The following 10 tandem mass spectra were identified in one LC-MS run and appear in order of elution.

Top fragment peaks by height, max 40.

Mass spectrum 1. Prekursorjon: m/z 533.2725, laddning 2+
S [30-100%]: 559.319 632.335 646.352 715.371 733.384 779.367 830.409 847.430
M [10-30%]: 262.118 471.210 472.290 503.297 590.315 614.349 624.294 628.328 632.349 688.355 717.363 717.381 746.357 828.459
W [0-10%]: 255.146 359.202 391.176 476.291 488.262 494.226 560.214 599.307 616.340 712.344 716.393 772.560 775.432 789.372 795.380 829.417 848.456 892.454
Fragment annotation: y3 +SPR (359.20), y4 +I (472.29), y5 +S (559.32), y6 +S (646.35), y7 +S (733.38), y8 +N (847.43), y2-NH3 (255.15), y7-H2O (715.37), y8-H2O (829.42), y8-NH3 (830.41), internal FN (262.12)
Peptide call: AFNSSSISPR - near certain
Elemental formula: C45H72N14O16
Precursor error: +5.0 ppm
Cleavages seen: 6 of 9
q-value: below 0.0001
Neutral mass: 1064.530 Da
Likely co-fragmented peptide: TAIM[Oxidation]EGLASR/2 at m/z 532.77, with y5 (503.30), y6 (632.34), y7 (779.37), y8 (892.45)

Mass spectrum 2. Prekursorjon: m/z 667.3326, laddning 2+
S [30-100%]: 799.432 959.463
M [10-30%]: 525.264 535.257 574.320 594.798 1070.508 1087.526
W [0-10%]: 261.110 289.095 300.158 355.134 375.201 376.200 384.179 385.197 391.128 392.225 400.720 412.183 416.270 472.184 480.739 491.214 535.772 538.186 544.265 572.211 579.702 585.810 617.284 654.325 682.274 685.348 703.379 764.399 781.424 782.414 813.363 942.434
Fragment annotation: y5 (574.32), y7 +PQ (799.43), y8 +C[Carbamidomethyl] (959.46), y9 +Q (1087.53), y9²⁺ (544.27), b3 +FVQ (375.20), y6-NH3 (685.35), y7-H2O (781.42), y8-NH3 (942.43), y9-H2O²⁺ (535.26), internal QC[Carbamidomethyl] (289.10), internal GEI (300.16), internal PQGE (412.18), internal PQGEI (525.26)
Peptide call: FVQC[Carbamidomethyl]PQGEIQK - very likely
Elemental formula: C58H92N16O18S
Precursor error: +0.8 ppm
Cleavages seen: 4 of 10
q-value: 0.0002
Neutral mass: 1332.651 Da

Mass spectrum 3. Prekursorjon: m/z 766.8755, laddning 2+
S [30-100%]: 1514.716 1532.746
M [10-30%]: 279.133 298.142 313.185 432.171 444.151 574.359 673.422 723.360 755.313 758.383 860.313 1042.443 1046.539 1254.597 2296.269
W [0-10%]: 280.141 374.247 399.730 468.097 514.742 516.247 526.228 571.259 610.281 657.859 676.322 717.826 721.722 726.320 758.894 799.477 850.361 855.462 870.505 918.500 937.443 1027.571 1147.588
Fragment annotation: y3 +NLK (374.25), y5 +SL (574.36), y6 +V (673.42), y9 +EED (1046.54), y10 +T (1147.59), y13²⁺ +PNS (723.36), precursor (1532.75)
Peptide call: SPNSTEEDVSLNLK - very likely
Elemental formula: C63H105N17O27
Precursor error: -0.1 ppm
Cleavages seen: 6 of 13
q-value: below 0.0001
Neutral mass: 1531.736 Da

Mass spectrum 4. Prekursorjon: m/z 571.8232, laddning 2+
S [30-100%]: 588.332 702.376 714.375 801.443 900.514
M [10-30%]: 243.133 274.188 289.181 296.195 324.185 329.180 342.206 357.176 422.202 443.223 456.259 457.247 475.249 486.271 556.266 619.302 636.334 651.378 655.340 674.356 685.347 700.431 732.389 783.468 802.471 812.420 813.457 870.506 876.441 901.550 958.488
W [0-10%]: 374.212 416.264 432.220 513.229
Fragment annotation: y4 (475.25), y5 +I (588.33), y6 +N (702.38), y7 +V (801.44), y8 +V (900.51), b2 +EI (243.13), b3 +V (342.21), y3-NH3 (329.18), y6-NH3 (685.35), internal NIE (357.18)
Peptide call: EIVVNIEQAK - near certain
Elemental formula: C50H87N13O17
Precursor error: -2.1 ppm
Cleavages seen: 5 of 9
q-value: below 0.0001
Neutral mass: 1141.632 Da

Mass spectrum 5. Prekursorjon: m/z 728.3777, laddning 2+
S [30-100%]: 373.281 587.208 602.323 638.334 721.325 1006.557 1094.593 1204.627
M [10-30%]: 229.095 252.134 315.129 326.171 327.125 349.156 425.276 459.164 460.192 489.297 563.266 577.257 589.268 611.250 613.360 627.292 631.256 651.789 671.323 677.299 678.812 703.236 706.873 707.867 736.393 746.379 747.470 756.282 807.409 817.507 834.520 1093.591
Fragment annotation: y3 +LIK (373.28), y6 +FNI (747.47), y9 +GDS (1006.56), y10 +S (1093.59), y11-NH3 (1204.63), y11-H2O²⁺ (602.32), y12-NH3²⁺ (638.33)
Peptide call: YAQSGDSFNILIK - very likely
Elemental formula: C66H102N16O21
Precursor error: +0.2 ppm
Cleavages seen: 4 of 12
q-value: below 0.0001
Neutral mass: 1454.741 Da

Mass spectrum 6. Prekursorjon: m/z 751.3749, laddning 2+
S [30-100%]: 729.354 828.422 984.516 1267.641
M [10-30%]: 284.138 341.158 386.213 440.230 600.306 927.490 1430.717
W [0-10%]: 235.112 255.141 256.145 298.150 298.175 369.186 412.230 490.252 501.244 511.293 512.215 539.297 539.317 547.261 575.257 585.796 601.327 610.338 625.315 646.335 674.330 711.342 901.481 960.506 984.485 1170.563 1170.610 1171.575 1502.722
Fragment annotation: y3 +NPR (386.21), y4 +D (501.24), y5 +V (600.31), y6 +E (729.35), y7 +V (828.42), y8 +V (927.49), y9 +G (984.52), y10 +W (1170.61), y10²⁺ (585.80), y11 +P (1267.64), y12 +Y (1430.72), b2 +AY (235.11), b5 +PWG (575.26), b6 +V (674.33), y2-NH3 (255.14), y3-NH3 (369.19), y6-H2O (711.34), y11-H2O²⁺ (625.32), a6 (646.34), internal PW-CO (256.15), internal PW (284.14), internal PWGV (440.23), internal PWGVV (539.30)
Peptide call: AYPWGVVEVDNPR - near certain
Elemental formula: C69H100N18O20
Precursor error: -0.6 ppm
Cleavages seen: 10 of 12
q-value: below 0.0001
Neutral mass: 1500.735 Da

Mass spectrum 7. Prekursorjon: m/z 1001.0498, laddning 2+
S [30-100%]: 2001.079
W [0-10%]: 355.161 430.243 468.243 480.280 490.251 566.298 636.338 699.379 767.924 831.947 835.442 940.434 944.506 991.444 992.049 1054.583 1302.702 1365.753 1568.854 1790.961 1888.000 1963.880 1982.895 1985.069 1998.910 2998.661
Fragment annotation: y3 +WPK (430.24), y6 +PAT (699.38), y10 (1054.58), y13 +PTI (1365.75), y16²⁺ +EPA (831.95), y17 +Q (1790.96), y18 +P (1888.00), y18²⁺ (944.51), b4 (468.24), b6 +PA (636.34), b13 (1302.70), precursor-H2O²⁺ (992.05), precursor (2001.08)
Peptide call: LPQEPAPTIAGQVPATWPK - very likely
Elemental formula: C93H145N23O26
Precursor error: +6.0 ppm
Cleavages seen: 8 of 18
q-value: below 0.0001
Neutral mass: 2000.085 Da

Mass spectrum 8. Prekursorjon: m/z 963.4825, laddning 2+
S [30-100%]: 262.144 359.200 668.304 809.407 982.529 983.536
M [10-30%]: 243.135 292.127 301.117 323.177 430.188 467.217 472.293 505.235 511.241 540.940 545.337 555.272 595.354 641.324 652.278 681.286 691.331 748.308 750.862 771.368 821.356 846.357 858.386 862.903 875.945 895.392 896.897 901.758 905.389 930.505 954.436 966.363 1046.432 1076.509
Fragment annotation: y3 +PSR (359.20), y4 +I (472.29), y9 (982.53), y13²⁺ (750.86), b5 (668.30), y9 M+1 (983.54)
Peptide call: YVYQNFEPGENLIPSR - very likely
Elemental formula: C88H128N22O27
Precursor error: +9.6 ppm
Cleavages seen: 5 of 15
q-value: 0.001
Neutral mass: 1924.950 Da

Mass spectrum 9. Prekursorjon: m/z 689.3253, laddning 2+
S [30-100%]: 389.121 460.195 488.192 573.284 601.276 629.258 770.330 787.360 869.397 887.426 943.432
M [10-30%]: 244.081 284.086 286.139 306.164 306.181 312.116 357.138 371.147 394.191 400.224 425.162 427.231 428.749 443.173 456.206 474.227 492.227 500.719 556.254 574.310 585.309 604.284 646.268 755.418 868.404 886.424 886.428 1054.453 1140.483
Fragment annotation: y3 +STV (306.16), y5 +GE (492.23), b3 +C[Carbamidomethyl]NN (389.12), b4 +V (488.19), b5 +L (601.28), b6 +W (787.36), b7 +V (886.42), b8 +G (943.43), y5-H2O (474.23), y6-H2O (573.28), b6-NH3 (770.33), b7-H2O (868.40), b7-NH3 (869.40), a4 (460.20), internal VGE (286.14)
Peptide call: C[Carbamidomethyl]NNVLWVGESTV - near certain
Elemental formula: C59H92N16O20S
Precursor error: -2.5 ppm
Cleavages seen: 7 of 11
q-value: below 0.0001
Neutral mass: 1376.636 Da

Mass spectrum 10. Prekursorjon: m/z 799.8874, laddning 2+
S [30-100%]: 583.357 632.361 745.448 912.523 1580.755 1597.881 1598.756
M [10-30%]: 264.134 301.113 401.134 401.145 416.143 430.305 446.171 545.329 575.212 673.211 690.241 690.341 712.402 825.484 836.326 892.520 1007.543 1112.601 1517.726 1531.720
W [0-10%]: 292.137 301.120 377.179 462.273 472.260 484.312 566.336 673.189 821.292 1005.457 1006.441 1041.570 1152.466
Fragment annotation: y4 (430.31), y5 +D (545.33), y6 +S (632.36), y7 +L (745.45), y8 +F (892.52), y9 +D (1007.54), b4-NH3 (446.17), b5-NH3 (575.21), b6-NH3 (690.24), b7-H2O (836.33), b10-NH3 (1152.47), a2 (264.13), internal GNE (301.11), internal GNED (416.14)
Peptide call: QYGNEDFLSDLVAK - very likely
Elemental formula: C71H107N17O25
Precursor error: -1.3 ppm
Cleavages seen: 6 of 13
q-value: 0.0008
Neutral mass: 1597.760 Da

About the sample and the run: The sample was taken from Schizosaccharomyces pombe 927. enzyme=trypsin. The instrument was timsTOF Pro.